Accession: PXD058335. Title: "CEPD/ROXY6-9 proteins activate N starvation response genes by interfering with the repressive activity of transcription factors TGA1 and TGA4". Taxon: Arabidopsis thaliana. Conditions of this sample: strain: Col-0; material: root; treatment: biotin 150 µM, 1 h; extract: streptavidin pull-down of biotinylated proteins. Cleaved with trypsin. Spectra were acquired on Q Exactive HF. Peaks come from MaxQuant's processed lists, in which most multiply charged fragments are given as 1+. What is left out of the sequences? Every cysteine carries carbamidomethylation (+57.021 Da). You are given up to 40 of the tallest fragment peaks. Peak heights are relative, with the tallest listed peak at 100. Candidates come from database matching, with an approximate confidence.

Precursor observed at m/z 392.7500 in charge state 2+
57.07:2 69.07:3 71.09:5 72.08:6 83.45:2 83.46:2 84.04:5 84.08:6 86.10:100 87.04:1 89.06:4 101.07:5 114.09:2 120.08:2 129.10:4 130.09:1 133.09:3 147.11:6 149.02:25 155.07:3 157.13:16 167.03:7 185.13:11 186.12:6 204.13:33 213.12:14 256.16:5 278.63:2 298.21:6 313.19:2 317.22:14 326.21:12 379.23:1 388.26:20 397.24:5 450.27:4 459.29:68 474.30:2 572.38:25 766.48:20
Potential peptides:
1) [+27.9949]-LAIAAIGK	probable
Mods: formylation on the N-terminus; Error: +0.0 ppm; Share of listed intensity explained: 75%; Cleavages seen: 6 of 7; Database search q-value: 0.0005; Measured neutral mass: 783.485 Da; Stretches of unproven order: L1-A2
What each peak is:
57.07 2 ?
69.07 3 ?
71.09 5 ?
72.08 6 ?
83.45 2 ?
83.46 2 ?
84.04 5 ?
84.08 6 imm(K-NH3)
86.10 100 imm(L/I)
87.04 1 ?
89.06 4 ?
101.07 5 ?
114.09 2 a1
120.08 2 ?
129.10 4 y1-H2O
130.09 1 y1-NH3
133.09 3 ?
147.11 6 y1
149.02 25 ?
155.07 3 ?
157.13 16 ?
167.03 7 ?
185.13 11 a2
186.12 6 y2-H2O
204.13 33 y2
213.12 14 b2
256.16 5 AIA internal
278.63 2 ?
298.21 6 a3
313.19 2 AAIG internal
317.22 14 y3
326.21 12 b3
379.23 1 b4-H2O
388.26 20 y4
397.24 5 b4
450.27 4 b5-H2O
459.29 68 y5
474.30 2 ?
572.38 25 y6
766.48 20 ?